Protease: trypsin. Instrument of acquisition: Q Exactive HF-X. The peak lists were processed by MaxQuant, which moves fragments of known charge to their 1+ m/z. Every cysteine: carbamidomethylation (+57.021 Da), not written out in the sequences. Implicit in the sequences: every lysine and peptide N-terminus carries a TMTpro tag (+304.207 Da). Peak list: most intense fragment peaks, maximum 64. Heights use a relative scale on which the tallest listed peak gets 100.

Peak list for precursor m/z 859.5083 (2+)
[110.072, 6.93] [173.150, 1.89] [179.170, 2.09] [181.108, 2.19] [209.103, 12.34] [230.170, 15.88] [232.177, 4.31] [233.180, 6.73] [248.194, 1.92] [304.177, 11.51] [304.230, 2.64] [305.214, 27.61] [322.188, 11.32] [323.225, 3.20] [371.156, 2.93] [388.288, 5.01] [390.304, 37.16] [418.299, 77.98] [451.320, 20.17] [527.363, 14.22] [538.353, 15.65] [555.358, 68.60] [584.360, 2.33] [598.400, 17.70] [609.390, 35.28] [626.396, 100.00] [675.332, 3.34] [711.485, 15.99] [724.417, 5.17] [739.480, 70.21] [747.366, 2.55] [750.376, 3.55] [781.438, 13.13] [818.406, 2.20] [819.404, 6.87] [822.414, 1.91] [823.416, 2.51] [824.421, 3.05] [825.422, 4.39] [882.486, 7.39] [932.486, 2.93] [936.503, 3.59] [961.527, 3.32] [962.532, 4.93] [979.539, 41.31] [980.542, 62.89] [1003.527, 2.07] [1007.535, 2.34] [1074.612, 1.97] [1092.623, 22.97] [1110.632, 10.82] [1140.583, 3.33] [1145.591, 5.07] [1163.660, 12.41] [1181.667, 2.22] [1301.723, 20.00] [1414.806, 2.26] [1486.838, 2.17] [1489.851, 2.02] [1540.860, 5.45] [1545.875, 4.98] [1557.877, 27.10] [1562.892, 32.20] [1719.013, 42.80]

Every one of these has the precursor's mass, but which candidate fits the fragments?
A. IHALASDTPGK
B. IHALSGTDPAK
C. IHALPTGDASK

C, sequence IHALPTGDASK.

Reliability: 99%
Fragment matches: 451.320: y1 | 538.353: y2 | 609.390: y3 | 724.417: y4 | 781.438: y5 | 882.486: y6 | 979.539: y7 | 1092.623: y8 | 1163.660: y9 | 418.299: b1 | 555.358: b2 | 626.396: b3 | 739.480: b4 | 961.527: y7-H2O | 1074.612: y8-H2O | 390.304: a1 | 527.363: a2 | 598.400: a3 | 711.485: a4 | 181.108: HA-CO internal | 209.103: HA internal | 322.188: HAL internal | 371.156: PTGD internal | 110.072: imm(H) | 305.214: cleaved tag